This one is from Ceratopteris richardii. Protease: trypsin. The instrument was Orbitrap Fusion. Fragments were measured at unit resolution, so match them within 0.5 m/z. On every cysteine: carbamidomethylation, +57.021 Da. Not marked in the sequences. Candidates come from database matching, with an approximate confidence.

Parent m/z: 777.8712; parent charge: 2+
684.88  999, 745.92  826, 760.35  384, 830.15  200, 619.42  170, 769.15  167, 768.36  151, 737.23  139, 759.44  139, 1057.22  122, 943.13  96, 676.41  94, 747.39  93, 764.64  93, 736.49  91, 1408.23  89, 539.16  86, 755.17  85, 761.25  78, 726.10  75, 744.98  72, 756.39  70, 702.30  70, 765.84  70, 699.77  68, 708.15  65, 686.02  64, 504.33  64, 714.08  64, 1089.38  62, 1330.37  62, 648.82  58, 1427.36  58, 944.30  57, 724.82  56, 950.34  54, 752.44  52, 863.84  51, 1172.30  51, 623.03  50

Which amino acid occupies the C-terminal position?
Lysine, written K.

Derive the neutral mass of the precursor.
Computed: 1553.728 Da. Method: (m/z − 1.00728) × 2.

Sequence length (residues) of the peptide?
Residues: 13.

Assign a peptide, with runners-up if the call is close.
KPDYTADDM(ox)ILEK
Match confidence: near certain

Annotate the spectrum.
b4 (504.33) | b6 (676.41) | y12++ (714.08) | y6-NH3 (747.39) | y6 (764.64) | precursor-H2O++ (769.15) | y8 (950.34)

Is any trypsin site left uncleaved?
None.